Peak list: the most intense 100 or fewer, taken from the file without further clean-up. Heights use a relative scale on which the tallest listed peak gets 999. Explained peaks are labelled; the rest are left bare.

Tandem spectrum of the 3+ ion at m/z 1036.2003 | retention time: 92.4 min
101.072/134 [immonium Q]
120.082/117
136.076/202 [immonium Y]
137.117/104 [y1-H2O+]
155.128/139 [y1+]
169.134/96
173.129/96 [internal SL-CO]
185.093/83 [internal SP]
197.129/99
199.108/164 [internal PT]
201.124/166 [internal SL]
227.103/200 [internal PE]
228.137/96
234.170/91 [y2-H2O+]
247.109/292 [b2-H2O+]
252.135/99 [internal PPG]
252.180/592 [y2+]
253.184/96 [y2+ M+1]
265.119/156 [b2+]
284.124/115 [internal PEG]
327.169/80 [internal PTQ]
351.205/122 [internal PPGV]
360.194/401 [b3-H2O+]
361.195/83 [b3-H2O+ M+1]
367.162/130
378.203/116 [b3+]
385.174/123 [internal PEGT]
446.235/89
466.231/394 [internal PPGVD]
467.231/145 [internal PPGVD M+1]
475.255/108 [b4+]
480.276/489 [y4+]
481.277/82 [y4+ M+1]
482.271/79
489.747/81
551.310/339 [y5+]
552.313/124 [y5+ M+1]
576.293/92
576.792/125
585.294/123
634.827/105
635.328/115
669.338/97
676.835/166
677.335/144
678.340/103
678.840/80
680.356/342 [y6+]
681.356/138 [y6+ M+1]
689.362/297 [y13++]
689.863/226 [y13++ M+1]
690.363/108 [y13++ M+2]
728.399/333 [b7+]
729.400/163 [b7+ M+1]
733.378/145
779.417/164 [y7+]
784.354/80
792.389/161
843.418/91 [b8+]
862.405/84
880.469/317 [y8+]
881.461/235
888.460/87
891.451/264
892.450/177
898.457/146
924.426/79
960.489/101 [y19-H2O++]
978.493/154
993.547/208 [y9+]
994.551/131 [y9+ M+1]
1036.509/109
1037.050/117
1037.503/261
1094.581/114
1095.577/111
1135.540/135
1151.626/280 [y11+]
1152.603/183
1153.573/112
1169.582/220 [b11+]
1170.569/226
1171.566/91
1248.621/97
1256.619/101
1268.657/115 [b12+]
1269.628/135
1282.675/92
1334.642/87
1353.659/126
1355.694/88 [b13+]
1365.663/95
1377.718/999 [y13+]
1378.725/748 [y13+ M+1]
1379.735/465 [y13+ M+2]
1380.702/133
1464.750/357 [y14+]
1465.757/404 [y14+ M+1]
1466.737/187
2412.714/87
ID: YTLPPGVDPTQVSSSLSPEGTLTVEAPMPK[Label:13C(6)15N(2)]
Probability: 99%
Chemical formula: C131[13C]6H220N30[15N]2O47S | Matched intensity: 65% | Bonds covered: 19 of 29 | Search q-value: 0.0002 | Protein: Heat shock protein beta-1 (HSPB1, P04792) | Neutral mass: 3105.579 Da | Residues the ladder does not order: Y1-T2, P5-V7, P9-Q11, S14-L16, P18-E19, G20-T21, P27-M28

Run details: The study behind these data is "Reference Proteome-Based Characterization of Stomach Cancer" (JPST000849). The sample was sourced from Homo sapiens. Sample conditions: strain: SNU-16; material: cells; health: stomach cancer; fraction: fraction 6. Cleavage enzyme: trypsin. Instrument and fragmentation method: Q Exactive, HCD.